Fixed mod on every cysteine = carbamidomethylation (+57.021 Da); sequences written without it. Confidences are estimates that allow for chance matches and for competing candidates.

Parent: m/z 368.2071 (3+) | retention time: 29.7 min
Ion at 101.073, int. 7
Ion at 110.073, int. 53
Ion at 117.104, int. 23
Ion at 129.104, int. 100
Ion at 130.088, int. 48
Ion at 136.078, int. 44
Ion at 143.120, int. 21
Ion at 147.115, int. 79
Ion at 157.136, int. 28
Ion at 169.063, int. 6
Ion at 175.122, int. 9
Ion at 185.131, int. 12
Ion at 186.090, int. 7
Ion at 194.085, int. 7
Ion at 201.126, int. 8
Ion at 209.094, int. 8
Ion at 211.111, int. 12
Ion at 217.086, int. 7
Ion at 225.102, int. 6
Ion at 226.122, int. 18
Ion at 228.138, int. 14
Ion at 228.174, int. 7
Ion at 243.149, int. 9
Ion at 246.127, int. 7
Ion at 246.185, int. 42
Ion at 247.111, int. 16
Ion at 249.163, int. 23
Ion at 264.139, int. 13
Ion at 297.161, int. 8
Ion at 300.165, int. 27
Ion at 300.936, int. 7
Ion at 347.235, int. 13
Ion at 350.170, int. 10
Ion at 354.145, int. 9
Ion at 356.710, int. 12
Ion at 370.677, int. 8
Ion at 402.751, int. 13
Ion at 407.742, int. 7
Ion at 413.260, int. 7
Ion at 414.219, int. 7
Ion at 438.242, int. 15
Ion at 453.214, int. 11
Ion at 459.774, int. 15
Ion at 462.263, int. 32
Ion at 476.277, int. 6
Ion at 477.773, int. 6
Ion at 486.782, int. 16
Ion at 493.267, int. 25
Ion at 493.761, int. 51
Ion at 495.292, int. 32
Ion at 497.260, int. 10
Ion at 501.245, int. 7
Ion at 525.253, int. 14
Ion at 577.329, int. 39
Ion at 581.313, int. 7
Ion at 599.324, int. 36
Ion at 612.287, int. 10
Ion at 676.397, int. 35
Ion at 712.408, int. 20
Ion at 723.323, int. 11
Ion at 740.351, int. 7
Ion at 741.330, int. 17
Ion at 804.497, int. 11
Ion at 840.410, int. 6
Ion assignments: {"147.12": "y1", "246.19": "y2", "462.26": "y4", "599.32": "y5", "300.17": "y5++", "712.41": "y6", "356.71": "y6++", "438.24": "y7++", "228.14": "b2", "129.10": "y1-H2O", "130.09": "y1-NH3", "228.17": "y2-H2O", "581.31": "y5-H2O", "493.27": "y8-H2O++", "493.76": "y8-NH3++", "211.11": "b2-NH3", "840.41": "b7-NH3", "354.15": "internal HSE", "414.22": "internal YLH", "453.21": "internal HSEV", "101.07": "immonium Q", "110.07": "immonium H", "136.08": "immonium Y"}
Suggested sequence: VQYLHSEVK (near certain)
Modified residues: none
Chemical formula: C50H79N13O15
Monoisotopic mass: 1101.5819 Da
Mass error: +15.9 ppm
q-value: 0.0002
Protein: UvrABC system protein B (uvrB, A0A1D2LJC5)
Protein positions: 473-481
Taxon: Brochothrix thermosphacta
Neutral mass: 1101.599 Da
Residues whose order the peaks leave open: V1-Q2, S6-E7
Likely also present: LANKVTESIK/3 at m/z 368.23, with b2 185.13, y3 347.24, y4 476.28, y5 577.33, y6 676.40, y7 804.50

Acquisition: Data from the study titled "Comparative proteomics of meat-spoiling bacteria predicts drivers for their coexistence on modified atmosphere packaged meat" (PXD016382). Conditions of this sample: material: bacterial cells; medium: meat simulation medium; time: exponential growth phase. Proteolysis was carried out with trypsin. Fragmentation was carried out by HCD, with Q Exactive HF-X as the instrument.